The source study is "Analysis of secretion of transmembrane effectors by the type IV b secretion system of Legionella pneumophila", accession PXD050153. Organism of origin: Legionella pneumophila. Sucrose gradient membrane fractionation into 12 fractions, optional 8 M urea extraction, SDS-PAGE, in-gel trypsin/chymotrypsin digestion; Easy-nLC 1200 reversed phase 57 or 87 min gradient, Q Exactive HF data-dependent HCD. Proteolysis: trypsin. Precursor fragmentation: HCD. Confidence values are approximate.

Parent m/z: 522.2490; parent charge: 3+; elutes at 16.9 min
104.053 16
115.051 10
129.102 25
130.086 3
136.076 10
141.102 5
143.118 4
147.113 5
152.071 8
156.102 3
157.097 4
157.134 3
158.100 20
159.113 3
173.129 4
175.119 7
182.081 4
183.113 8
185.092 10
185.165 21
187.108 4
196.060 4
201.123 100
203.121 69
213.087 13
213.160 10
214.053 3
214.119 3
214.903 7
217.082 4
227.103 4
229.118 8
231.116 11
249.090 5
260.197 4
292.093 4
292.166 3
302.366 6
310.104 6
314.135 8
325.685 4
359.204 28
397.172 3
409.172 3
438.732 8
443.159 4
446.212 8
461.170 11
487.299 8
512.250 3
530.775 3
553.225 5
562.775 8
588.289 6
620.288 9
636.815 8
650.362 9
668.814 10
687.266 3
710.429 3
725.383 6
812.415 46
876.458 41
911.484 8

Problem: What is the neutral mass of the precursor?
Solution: M = (m/z − 1.00728) × 3 = 1563.725 Da.

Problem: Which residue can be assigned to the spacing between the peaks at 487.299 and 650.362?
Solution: The step is 163.063; tyrosine (Y) has residue mass 163.063 and matches it.

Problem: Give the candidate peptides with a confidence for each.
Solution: DLPDTM(+15.99)PQ(+0.98)YKPSR
ID confidence: firm, 98%
Alternative assignments: nothing close

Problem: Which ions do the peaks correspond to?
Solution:
ion	m/z
y1	175.119
y3	359.204
y4	487.299
y5	650.362
y5²⁺	325.685
y7	876.458
y7²⁺	438.732
y8²⁺	512.250
y9²⁺	562.775
y10²⁺	620.288
y11²⁺	668.814
y11³⁺	446.212
b2	229.118
y9-CH4SO²⁺	530.775
y10-CH4SO²⁺	588.289
y11-CH4SO²⁺	636.815
a2	201.123
int PDT	314.135
int PDTM(+15.99)	461.170
int PDTM(+15.99)PQ(+0.98)	687.266
M immonium	104.053
Y immonium	136.076